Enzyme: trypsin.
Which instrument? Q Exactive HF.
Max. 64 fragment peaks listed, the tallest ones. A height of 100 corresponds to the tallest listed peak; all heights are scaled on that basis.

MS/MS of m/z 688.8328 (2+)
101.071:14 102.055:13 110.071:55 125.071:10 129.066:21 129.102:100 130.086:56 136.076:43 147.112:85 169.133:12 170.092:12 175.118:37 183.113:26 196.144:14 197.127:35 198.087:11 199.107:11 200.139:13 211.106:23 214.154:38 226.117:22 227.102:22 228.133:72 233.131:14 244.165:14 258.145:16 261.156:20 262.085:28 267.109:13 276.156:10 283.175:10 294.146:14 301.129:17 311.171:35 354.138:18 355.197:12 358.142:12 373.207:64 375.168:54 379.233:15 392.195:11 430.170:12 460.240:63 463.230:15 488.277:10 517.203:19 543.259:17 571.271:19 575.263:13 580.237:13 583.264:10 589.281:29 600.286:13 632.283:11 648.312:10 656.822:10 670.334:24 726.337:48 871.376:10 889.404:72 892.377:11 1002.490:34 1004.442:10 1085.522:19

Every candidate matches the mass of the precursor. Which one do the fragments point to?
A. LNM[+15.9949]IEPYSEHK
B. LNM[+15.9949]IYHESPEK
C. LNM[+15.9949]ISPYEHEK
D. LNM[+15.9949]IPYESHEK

B, that is, LNM[+15.9949]IYHESPEK. b and y ions matched to peaks: 7 for A, 13 for B, 8 for C and 8 for D.

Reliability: fairly high
Identified fragments: 129.10 y1-H2O | 147.11 y1 | 228.13 b2 | 889.40 y7 | 373.21 y3 | 460.24 y4 | 130.09 y1-NH3 | 110.07 immonium H | 375.17 b3 | 726.34 y6 | 136.08 immonium Y | 311.17 b3-CH4SO | 1002.49 y8 | 589.28 y5 | 262.09 int NM[+15.9949] | 211.11 b2-NH3 | 227.10 int PE | 1085.52 y9-CH4SO | 571.27 y5-H2O | 517.20 int YHES | 354.14 int HES | 301.13 int YH | 258.15 y2-H2O | 600.29 y10-CH4SO²⁺ | 200.14 a2 | 575.26 y9²⁺ | 102.06 immonium E | 267.11 int HE | 355.20 y3-H2O | 358.14 b3-NH3 | 430.17 int YHE | 632.28 y10²⁺ | 199.11 int PE-CO | 276.16 y2 | 1004.44 b8